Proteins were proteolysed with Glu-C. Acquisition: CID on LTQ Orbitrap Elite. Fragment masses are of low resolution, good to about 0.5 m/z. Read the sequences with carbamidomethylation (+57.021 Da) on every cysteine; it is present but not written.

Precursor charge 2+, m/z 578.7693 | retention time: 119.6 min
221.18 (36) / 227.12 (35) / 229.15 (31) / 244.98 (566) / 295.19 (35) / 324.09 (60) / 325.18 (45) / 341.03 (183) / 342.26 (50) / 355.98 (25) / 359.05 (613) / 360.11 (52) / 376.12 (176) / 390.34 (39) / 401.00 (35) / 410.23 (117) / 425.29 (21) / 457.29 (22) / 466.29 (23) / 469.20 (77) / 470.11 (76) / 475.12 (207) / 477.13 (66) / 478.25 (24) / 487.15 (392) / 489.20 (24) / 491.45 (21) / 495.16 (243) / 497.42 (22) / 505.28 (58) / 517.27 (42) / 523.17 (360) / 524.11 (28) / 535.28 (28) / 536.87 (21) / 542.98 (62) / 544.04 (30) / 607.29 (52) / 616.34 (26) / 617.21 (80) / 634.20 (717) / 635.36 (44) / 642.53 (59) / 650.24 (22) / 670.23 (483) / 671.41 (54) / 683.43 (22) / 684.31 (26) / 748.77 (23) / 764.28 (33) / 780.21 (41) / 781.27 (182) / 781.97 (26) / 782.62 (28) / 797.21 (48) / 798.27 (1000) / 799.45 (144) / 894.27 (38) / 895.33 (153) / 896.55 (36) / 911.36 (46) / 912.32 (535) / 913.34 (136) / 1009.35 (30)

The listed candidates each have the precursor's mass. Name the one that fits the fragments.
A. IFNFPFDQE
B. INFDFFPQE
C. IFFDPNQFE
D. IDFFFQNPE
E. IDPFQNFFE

D

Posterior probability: 99%
Annotation: 229.15 [b2]; 244.98 [y2]; 341.03 [y3-H2O]; 359.05 [y3]; 360.11 [y3 M+1]; 376.12 [b3]; 469.20 [y4-H2O]; 487.15 [y4]; 495.16 [a4]; 523.17 [b4]; 524.11 [b4 M+1]; 617.21 [y5-NH3]; 634.20 [y5]; 635.36 [y5 M+1]; 670.23 [b5]; 671.41 [b5 M+1]; 764.28 [y6-NH3]; 780.21 [b6-H2O]; 781.27 [y6]; 798.27 [b6]; 799.45 [b6 M+1]; 894.27 [b7-H2O]; 895.33 [b7-NH3]; 911.36 [y7-NH3]; 912.32 [b7]; 913.34 [b7 M+1]; 1009.35 [b8]